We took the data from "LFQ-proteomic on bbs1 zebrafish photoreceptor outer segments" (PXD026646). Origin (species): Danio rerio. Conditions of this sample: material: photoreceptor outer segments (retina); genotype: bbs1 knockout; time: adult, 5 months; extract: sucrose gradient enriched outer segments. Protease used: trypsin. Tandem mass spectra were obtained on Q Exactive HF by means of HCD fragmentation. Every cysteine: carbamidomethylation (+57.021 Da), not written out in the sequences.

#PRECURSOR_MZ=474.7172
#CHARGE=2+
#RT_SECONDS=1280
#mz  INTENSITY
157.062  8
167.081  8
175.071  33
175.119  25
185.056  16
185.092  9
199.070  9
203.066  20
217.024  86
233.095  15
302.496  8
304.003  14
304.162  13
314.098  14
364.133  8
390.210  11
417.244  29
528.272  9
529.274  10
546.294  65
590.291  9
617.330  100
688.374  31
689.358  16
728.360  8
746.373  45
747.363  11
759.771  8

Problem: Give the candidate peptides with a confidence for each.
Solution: {"DSEAELER": "very high"}

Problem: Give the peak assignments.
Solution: 175.119 y1, 304.162 y2, 417.244 y3, 546.294 y4, 617.330 y5, 746.373 y6, 203.066 b2, 528.272 y4-H2O, 728.360 y6-H2O, 185.056 b2-H2O, 314.098 b3-H2O, 175.071 a2

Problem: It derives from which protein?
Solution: Septin (septin15, A0A8M9PMV4), residues 403 to 410.